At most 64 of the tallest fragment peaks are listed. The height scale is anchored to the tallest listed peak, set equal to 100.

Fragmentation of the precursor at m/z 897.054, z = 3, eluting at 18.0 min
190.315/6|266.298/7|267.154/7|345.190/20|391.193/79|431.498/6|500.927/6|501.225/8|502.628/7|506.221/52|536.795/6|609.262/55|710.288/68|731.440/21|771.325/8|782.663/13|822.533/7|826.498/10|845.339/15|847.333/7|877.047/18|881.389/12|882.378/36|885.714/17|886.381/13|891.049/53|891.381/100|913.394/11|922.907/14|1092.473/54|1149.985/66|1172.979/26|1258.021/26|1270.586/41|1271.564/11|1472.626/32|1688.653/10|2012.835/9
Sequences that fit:
1. TSRHQGSSVSQDSDSERHSDDSER, 0.90
Mods: none
Elemental formula: C101H161N39O48
Residues whose order the peaks leave open: T1-R3, H4-D12, S13-D14, S15-E16, H18-D20, S22-E23
Fragment assignments: 391.19 y3, 506.22 y4, 845.34 y7, 501.23 y8++, 609.26 y10++, 710.29 y12++, 1172.98 y21++, 345.19 b3, 1270.59 b12, 1472.63 b14, 922.91 b17++, 1092.47 b20++, 1149.99 b21++, 1258.02 b23++, 771.33 b15-H2O++, 891.05 precursor-H2O+++, 891.38 precursor-NH3+++

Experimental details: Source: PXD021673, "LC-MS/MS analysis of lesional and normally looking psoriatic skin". Sample: Homo sapiens. Sample conditions: material: healthy skin; clinical group: healthy volunteer. Enzyme used for proteolysis: trypsin. Mass spectrometer: Q Exactive. Fragmentation method: HCD.